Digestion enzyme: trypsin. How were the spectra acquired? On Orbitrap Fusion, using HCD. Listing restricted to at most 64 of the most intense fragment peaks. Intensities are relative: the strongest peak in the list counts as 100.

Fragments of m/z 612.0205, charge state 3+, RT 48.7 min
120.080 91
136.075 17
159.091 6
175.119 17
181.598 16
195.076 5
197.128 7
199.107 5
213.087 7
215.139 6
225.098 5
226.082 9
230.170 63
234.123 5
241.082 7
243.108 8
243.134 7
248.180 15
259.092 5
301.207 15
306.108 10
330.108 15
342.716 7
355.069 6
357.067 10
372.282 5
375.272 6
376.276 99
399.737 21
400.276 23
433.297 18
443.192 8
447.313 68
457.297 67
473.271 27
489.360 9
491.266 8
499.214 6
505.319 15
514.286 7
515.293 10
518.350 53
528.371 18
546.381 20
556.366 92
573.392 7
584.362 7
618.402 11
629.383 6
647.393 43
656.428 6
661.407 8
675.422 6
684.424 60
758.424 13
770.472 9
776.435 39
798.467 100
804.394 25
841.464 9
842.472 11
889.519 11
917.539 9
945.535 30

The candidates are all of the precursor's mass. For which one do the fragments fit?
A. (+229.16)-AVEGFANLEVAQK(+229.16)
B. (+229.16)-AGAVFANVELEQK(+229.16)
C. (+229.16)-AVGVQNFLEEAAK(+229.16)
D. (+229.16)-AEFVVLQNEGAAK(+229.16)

C, which is (+229.16)-AVGVQNFLEEAAK(+229.16).

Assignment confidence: very strong
Fragment matches:
798.467 → b6
376.276 → y1
556.366 → b4
120.080 → imm(F)
447.313 → y2
457.297 → b3
230.170 → tag ion
684.424 → b5
518.350 → y3
647.393 → y4
776.435 → y5
945.535 → b7
400.276 → b2
528.371 → a4
301.207 → b1
758.424 → y5-H2O
889.519 → y6
770.472 → a6
917.539 → a7
243.108 → int. QN
243.134 → int. LE
241.082 → int. EE-H2O
215.139 → int. LE-CO
629.383 → y4-H2O
656.428 → a5
259.092 → int. EE
372.282 → a2